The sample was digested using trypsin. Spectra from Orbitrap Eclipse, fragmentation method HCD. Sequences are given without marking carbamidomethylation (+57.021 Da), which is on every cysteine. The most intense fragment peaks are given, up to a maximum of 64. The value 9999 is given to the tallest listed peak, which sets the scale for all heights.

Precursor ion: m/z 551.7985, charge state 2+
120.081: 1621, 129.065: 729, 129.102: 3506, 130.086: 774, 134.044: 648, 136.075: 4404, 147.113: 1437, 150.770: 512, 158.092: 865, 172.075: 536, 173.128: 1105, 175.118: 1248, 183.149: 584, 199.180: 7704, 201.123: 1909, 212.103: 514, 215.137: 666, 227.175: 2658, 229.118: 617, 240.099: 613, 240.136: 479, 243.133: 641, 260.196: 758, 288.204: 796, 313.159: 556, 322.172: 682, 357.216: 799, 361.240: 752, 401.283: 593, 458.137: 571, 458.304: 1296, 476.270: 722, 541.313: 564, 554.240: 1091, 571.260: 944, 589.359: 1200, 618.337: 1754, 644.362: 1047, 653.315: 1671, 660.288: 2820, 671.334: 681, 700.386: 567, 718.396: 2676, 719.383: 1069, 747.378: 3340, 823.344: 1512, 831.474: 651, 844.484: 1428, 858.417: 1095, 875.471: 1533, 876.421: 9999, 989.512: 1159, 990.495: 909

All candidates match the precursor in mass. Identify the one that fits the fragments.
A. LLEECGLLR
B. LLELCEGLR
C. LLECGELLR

Answer: A
Matching b and y ions: 9 for A, 6 for B and 7 for C.

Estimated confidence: 0.99
Interpreted peaks: 175.118 [y1], 288.204 [y2], 401.283 [y3], 458.304 [y4], 618.337 [y5], 747.378 [y6], 876.421 [y7], 989.512 [y8], 227.175 [b2], 158.092 [y1-NH3], 858.417 [y7-H2O], 199.180 [a2], 215.137 [int(LE-CO)], 243.133 [int(LE)]